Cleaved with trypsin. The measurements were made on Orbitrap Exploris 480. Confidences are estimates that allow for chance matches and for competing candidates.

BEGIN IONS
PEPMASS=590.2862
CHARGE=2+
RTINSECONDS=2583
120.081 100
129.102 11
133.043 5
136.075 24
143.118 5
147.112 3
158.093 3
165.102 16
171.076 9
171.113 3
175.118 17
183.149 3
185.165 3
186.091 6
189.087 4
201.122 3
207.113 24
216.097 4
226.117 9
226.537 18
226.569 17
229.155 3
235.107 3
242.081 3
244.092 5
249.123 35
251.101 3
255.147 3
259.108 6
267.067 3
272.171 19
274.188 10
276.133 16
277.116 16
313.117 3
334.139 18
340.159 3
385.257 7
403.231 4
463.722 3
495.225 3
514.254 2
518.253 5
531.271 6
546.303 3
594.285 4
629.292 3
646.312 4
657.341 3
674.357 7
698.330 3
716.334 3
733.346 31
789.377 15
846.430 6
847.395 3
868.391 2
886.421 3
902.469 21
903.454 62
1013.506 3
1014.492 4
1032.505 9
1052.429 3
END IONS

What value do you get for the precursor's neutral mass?
By the relation M = (m/z − 1.00728) × 2, M is 1178.558 Da.

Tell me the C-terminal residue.
Arginine, written R.

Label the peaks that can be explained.
* 175.118 = y1
* 274.188 = y2
* 403.231 = y3
* 518.253 = y4
* 646.312 = y5
* 733.346 = y6
* 846.430 = y7
* 903.454 = y8
* 1032.505 = y9
* 277.116 = b2
* 334.139 = b3
* 158.093 = y1-17
* 629.292 = y5-17
* 716.334 = y6-17
* 886.421 = y8-17
* 1014.492 = y9-18
* 259.108 = b2-18
* 249.123 = a2
* 143.118 = int(GL-28)
* 171.113 = int(GL)
* 201.122 = int(LS)
* 216.097 = int(SQ)
* 244.092 = int(QD)
* 120.081 = imm F

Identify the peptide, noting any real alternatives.
FEGLSQDEVR (prob. 0.99)